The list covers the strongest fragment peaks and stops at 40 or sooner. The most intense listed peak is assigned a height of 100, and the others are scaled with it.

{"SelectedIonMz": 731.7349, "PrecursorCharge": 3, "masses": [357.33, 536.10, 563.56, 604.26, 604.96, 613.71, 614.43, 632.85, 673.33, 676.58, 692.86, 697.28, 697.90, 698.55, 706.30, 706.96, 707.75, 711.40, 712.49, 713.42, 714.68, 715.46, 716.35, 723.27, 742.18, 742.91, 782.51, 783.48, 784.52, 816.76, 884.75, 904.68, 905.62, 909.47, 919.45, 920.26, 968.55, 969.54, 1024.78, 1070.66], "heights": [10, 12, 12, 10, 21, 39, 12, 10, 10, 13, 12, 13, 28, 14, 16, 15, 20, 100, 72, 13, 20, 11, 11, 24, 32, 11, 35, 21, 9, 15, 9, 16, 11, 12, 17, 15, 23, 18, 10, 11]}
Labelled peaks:
* 357.33 = y3
* 614.43 = y6
* 711.40 = y7
* 782.51 = y8
* 968.55 = y9
* 613.71 = b12++
* 706.30 = b13++
* 742.18 = b14++
* 919.45 = b18++
* 783.48 = y8 iso1
Possible sequences:
  SGAENTKPILITWAPDAAPIK | 90%
PTMs: none
Theoretical neutral mass: 2192.1841 Da
Precursor mass error: -0.6 ppm
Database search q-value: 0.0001
Neutral mass: 2192.183 Da
Order not shown by the fragments: S1-T12, D16-A18, P19-K21

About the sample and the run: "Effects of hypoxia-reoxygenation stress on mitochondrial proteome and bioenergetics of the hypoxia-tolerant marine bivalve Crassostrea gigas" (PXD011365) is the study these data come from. Sample source (organism): Magallana gigas. Conditions of this sample: material: gill mitochondria; extract: phosphoprotein-enriched mitochondrial proteins. The digest was prepared with trypsin. Fragment tolerance: 0.5 m/z.